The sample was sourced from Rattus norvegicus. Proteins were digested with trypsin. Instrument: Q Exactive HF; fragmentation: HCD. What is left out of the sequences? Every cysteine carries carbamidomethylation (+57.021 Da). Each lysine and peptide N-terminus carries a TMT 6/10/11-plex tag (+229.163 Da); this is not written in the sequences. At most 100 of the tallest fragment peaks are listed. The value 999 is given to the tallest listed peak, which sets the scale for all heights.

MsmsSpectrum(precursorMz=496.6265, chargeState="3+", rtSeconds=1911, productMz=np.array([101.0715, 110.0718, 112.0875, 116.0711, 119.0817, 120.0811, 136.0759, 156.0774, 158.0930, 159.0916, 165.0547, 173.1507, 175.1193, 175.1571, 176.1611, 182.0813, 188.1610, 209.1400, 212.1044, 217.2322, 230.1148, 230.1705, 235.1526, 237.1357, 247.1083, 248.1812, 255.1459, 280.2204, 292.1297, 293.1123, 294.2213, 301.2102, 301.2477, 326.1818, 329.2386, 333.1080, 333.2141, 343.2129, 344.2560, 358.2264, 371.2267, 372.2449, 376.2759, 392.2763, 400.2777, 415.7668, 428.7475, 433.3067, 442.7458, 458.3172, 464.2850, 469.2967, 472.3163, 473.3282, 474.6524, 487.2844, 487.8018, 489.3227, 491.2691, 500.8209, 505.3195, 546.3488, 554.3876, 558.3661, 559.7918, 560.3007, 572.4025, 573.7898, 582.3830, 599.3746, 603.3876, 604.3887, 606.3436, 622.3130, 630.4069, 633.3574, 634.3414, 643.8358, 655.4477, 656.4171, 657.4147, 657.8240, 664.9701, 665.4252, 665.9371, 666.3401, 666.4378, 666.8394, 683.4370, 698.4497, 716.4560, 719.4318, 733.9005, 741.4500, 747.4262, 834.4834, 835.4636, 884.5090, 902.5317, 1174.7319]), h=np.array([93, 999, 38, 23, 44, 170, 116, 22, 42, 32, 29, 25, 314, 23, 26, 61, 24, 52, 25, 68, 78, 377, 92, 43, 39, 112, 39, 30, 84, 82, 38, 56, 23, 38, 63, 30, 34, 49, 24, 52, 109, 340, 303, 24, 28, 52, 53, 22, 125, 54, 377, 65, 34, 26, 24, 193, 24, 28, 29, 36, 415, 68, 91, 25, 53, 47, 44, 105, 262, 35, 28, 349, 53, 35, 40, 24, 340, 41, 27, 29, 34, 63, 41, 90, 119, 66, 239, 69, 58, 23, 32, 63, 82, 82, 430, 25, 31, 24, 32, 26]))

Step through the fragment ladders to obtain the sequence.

For the precursor at m/z 496.6265 in charge state 3+, the neutral mass is 1486.858 Da.

y ions, from the C-terminus, starting at water plus a proton (19.018):
y1 376.2759: +357.2581 = K(+229.16)
y2 505.3195: +129.0436 = E
y3 604.3887: +99.0692 = V
y4 741.4500: +137.0613 = H
Delta (MH+ - last y): 746.41 = a stretch that the mass alone does not identify

In the b series, reading runs from the N-terminus and begins at a proton (1.007):
b1 358.2264: +357.2191 = Q with the terminal +229.16
b3 634.3414: +276.1150 = a gap, perhaps E + F
b4 747.4262: +113.0848 = L/I

Partial sequence: Q<276.1150>LHVEK. L = Leu or Ile.

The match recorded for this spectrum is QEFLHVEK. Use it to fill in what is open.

276.1150 = EF (calculated 276.111)
Total: 1486.855 Da calculated, 1486.858 Da from the precursor.

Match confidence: 0.99
Assignments:
* 110.0718 = H immonium
* 747.4262 = b4
* 505.3195 = y2
* 230.1705 = tag ion
* 604.3887 = y3
* 634.3414 = b3
* 376.2759 = y1
* 120.0811 = F immonium
* 442.7458 = b5(2+)
* 371.2267 = y4(2+)
* 101.0715 = Q immonium
* 741.4500 = y4
* 719.4318 = a4
* 606.3436 = a3
* 358.2264 = b1